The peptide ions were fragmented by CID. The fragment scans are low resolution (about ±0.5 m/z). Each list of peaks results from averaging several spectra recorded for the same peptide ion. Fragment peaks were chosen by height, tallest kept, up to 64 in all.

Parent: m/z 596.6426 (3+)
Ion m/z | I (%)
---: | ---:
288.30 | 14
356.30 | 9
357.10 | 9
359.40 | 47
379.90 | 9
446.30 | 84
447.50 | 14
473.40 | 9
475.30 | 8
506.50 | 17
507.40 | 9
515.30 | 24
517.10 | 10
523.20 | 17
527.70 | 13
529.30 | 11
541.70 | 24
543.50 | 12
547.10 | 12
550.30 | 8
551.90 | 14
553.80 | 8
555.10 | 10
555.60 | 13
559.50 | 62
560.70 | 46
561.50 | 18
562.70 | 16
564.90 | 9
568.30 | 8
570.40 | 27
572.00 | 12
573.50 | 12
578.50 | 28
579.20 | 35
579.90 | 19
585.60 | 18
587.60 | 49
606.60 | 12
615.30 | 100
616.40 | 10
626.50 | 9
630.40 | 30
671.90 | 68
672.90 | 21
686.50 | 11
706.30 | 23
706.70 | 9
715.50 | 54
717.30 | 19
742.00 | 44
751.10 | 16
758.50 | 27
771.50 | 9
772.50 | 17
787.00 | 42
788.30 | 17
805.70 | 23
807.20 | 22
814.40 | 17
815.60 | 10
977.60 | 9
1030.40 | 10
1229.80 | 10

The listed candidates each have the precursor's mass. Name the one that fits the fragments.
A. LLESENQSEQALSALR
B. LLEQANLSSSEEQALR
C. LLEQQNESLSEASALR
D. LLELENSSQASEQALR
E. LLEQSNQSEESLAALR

A, that is, LLESENQSEQALSALR.

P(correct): 99%
Assignments:
288.30	y2
356.30	b3
359.40	y3
379.90	y7++
446.30	y4
551.90	y10++
559.50	y5
579.90	b10++
615.30	b11++
630.40	y6
671.90	b12++
686.50	b6
715.50	b13++
742.00	b14-H2O++
751.10	b14++
758.50	y7
814.40	b7
815.60	b7 13C